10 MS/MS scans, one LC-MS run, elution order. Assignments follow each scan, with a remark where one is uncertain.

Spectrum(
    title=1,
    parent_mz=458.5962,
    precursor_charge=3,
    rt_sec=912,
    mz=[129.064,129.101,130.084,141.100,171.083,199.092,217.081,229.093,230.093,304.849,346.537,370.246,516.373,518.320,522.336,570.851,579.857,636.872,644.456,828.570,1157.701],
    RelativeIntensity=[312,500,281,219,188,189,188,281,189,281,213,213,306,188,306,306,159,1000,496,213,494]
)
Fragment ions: 636.872: y12(2+), 644.456: y6, 1157.701: y11, 522.336: y10(2+), 570.851: y11-NH3(2+), 130.084: y1-NH3, 229.093: int NN, 370.246: y4-H2O, 828.570: y8, 217.081: b2
Best match: TDNNTALKKAGLK
Est. probability: 0.90

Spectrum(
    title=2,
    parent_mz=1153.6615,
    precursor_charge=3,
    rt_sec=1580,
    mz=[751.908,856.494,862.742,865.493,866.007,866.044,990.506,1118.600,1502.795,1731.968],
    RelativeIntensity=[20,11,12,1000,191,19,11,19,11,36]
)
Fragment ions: 865.493: b16(2+), 751.908: b14-NH3(2+), 856.494: b16-H2O(2+), 1502.795: b14-NH3
Best match: MLANVVRSIGVEHILPIAPPPQEARPRWRR
Est. probability: 0.60

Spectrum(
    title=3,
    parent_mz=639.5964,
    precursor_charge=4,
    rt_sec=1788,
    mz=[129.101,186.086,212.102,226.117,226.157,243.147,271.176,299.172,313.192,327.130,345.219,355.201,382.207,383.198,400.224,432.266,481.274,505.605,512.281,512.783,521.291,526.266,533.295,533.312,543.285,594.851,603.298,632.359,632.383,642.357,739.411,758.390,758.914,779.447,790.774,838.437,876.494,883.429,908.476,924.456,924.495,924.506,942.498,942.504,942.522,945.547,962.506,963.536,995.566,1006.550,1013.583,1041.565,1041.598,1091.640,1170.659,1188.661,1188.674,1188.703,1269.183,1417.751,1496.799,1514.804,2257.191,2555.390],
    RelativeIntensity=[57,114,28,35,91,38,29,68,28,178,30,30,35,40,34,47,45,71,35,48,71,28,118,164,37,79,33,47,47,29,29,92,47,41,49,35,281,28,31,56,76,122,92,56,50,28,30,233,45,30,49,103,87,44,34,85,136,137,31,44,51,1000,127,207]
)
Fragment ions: 1514.804: y14, 876.494: y8, 963.536: y9, 327.130: int PND, 533.312: y5, 1188.674: y11, 2257.191: y21, 186.086: b2, 1041.565: b10, 942.498: b9, 226.157: int PK, 594.851: y11(2+), 924.495: b9-H2O, 505.605: y14(3+), 521.291: b10(2+), 299.172: b3, 1496.799: y14-H2O, 790.774: y22(3+), 1013.583: a10, 512.783: b10-NH3(2+), 432.266: y4, 632.383: y6, 481.274: b5-H2O, 1417.751: y13, 1091.640: y10, 779.447: y7, 383.198: b4-NH3, 243.147: int NK, 838.437: b8-NH3, 382.207: b4-H2O, 512.281: b10-H2O(2+), 1170.659: y11-H2O, 400.224: b4, 345.219: y3, 962.506: b18(2+), 271.176: a3, 212.102: int PN
Best match: ANITVNKNSVPNDPKSPFVTSGIR
Est. probability: 0.99

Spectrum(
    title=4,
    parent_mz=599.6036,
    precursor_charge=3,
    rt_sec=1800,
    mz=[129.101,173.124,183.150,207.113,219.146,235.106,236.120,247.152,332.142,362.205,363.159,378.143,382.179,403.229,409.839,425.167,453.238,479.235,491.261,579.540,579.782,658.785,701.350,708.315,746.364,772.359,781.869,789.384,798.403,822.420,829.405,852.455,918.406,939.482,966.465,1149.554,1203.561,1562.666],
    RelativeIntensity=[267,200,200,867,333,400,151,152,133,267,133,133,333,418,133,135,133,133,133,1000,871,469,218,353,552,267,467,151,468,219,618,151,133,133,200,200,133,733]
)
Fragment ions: 207.113: a2, 1562.666: y13, 829.405: y7-CH4SO, 746.364: y6, 658.785: y11(2+), 403.229: y3, 235.106: b2, 708.315: y12(2+), 382.179: b3, 966.465: y8-CH4SO
Best match: SFFVGNDHM[Oxidation]VEDVER
Est. probability: 0.90

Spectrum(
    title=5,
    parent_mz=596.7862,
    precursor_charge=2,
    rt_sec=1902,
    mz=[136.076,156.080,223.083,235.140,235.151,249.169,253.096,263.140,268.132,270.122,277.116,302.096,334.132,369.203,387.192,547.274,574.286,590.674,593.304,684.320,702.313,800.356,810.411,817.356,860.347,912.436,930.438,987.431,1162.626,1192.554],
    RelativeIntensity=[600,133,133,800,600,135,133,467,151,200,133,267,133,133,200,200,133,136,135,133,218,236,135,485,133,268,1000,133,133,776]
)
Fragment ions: 930.438: y8, 235.140: a2, 136.076: Y immonium, 817.356: y7, 263.140: b2, 912.436: y8-H2O, 702.313: y6, 270.122: y2, 156.080: y1, 253.096: y2-NH3, 684.320: y6-H2O
Best match: VYLDGEFVNH
Est. probability: 0.90

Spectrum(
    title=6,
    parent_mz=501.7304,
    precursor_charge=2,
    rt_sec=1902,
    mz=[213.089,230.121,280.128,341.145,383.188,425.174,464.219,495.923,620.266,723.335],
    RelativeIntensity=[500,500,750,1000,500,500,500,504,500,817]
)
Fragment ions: 341.145: int PDQ, 723.335: b7, 280.128: y3, 383.188: b4, 620.266: y6
Best match: LGPDPDQFGG
Est. probability: 0.60

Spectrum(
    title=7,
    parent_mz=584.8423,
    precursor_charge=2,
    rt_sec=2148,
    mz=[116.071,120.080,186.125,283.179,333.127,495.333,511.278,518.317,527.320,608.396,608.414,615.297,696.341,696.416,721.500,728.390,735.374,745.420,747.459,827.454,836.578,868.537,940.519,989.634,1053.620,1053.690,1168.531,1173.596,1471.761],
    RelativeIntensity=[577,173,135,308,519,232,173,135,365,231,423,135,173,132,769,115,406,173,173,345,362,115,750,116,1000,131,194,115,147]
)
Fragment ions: 1053.620: b10, 940.519: b9, 116.071: y1, 333.127: b3, 608.414: int PGKVLL, 527.320: b10(2+), 836.578: y8, 827.454: b8, 283.179: int PGK, 495.333: int PGKVL, 696.341: b7-H2O, 186.125: int GK, 518.317: b10-H2O(2+), 615.297: b6
Best match: NAM[Oxidation]PGKVLLIP
Est. probability: 0.99

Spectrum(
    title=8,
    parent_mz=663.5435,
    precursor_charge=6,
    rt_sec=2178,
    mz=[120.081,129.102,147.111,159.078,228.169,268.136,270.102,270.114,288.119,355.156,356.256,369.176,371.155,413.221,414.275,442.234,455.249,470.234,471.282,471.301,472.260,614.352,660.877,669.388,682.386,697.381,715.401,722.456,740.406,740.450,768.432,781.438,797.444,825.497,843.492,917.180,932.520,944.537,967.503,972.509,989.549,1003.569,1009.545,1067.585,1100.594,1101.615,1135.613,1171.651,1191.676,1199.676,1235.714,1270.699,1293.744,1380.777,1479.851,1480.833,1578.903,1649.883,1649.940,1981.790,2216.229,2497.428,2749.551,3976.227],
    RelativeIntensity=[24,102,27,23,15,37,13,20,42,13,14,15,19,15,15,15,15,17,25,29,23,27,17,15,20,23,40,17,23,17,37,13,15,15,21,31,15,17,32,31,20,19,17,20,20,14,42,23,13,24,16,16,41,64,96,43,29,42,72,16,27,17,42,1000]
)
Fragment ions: 3976.227: parent, 129.102: y1-H2O, 1479.851: y15, 1649.940: y17, 1380.777: y14, 288.119: b3, 2749.551: y27, 1293.744: y13, 715.401: b7, 768.432: y8, 917.180: y27(3+), 1578.903: y16, 471.301: y5, 147.111: y1, 614.352: b12(2+), 1199.676: b23(2+), 120.081: F immonium, 697.381: b7-H2O, 159.078: b2, 740.406: y15(2+), 843.492: b8, 682.386: y14-NH3(2+), 270.114: b3-H2O, 371.155: b4-H2O, 2497.428: b24, 470.234: b5-H2O, 414.275: y4, 825.497: b8-H2O, 781.438: y16-NH3(2+)
Best match: TGETVKVKPTSVPAFRPGAQFKAVVSGAQRLPAEGPAVK
Est. probability: 0.90

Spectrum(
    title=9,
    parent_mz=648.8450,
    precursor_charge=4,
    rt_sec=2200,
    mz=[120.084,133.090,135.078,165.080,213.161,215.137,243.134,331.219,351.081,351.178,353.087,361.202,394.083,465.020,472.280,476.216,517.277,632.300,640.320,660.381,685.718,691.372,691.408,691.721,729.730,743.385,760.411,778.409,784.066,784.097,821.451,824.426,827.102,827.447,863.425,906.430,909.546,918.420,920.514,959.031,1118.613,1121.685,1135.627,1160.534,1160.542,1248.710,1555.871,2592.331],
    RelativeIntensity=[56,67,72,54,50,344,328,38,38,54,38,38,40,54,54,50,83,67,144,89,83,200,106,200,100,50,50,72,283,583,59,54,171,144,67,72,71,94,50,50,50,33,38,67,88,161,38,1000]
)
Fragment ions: 215.137: a2, 243.134: b2, 784.066: y20(3+), 691.372: y18(3+), 827.102: y21(3+), 1248.710: y10, 640.320: int PNRSAN, 729.730: y19(3+), 660.381: y11(2+), 517.277: y4, 906.430: y7-NH3, 632.300: y5, 1160.534: b10, 743.385: y6-NH3, 760.411: y6, 1118.613: y9-NH3, 331.219: y2, 1135.627: y9
Best match: LEYDPNRSANIALVLYKDGERR
Est. probability: 0.99

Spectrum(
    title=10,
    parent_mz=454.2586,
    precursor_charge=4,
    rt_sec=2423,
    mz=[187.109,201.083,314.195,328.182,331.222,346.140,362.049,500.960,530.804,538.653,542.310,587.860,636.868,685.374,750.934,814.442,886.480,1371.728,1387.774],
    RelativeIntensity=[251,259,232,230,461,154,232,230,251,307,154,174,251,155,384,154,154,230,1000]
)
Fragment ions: 1387.774: y12, 331.222: y2, 750.934: y13(2+), 538.653: y14(3+), 530.804: y9(2+), 636.868: y11(2+), 314.195: y2-NH3, 500.960: y13(3+), 685.374: y6-H2O
Best match: AELIDVLTQKLGSDRR
Est. probability: 0.90

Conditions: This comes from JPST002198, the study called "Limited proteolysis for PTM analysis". Protease used: trypsin. Mass spectrometer: TripleTOF 5600.